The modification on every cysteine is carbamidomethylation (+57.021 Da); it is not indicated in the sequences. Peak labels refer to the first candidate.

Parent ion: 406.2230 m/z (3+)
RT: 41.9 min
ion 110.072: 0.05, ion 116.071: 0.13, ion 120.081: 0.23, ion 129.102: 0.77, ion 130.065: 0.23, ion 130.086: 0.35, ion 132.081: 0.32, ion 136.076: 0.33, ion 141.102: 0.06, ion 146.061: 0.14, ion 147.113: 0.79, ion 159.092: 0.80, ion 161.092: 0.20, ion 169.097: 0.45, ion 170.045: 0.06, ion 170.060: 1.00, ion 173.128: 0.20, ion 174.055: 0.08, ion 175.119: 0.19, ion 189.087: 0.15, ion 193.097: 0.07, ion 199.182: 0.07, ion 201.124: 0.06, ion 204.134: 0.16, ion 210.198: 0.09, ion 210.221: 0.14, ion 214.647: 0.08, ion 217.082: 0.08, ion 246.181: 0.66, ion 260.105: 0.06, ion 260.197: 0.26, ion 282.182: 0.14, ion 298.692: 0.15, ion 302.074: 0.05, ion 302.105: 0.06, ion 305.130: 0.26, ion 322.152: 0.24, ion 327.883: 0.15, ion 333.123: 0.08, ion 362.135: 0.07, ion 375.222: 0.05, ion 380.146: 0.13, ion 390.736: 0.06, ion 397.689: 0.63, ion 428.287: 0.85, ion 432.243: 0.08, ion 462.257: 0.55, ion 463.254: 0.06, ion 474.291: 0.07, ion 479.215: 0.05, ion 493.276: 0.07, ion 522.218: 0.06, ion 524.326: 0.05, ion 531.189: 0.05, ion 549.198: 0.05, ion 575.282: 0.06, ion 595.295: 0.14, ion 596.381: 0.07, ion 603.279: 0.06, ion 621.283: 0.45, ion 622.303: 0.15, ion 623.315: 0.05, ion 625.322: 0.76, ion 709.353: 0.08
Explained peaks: 147.113 is y1, 260.197 is y2, 428.287 is y4, 214.647 is y4++, 596.381 is y6, 298.692 is y6++, 621.283 is b5, 129.102 is y1-H2O, 130.086 is y1-NH3, 603.279 is b5-H2O, 282.182 is internal-PAI, 522.218 is internal-KDYD, 136.076 is Y immonium
First choice: VKDYDPAPAIK - probable, 90%
Precursor error: -2.3 ppm; Share of listed intensity explained: 31%; Bonds covered: 4 of 10; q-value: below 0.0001; Organism: Liquorilactobacillus hordei; Observed mass: 1215.647 Da

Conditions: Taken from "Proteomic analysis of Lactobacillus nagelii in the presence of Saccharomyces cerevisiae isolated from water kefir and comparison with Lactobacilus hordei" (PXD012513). Sample conditions: organism: Liquorilactobacillus hordei; strain: TMW 1.1822; material: whole culture cells; treatment: none (single culture); time: 10 hour; medium: water kefir medium. Digested with trypsin. Fragmentation was carried out by HCD, with Q Exactive HF as the instrument.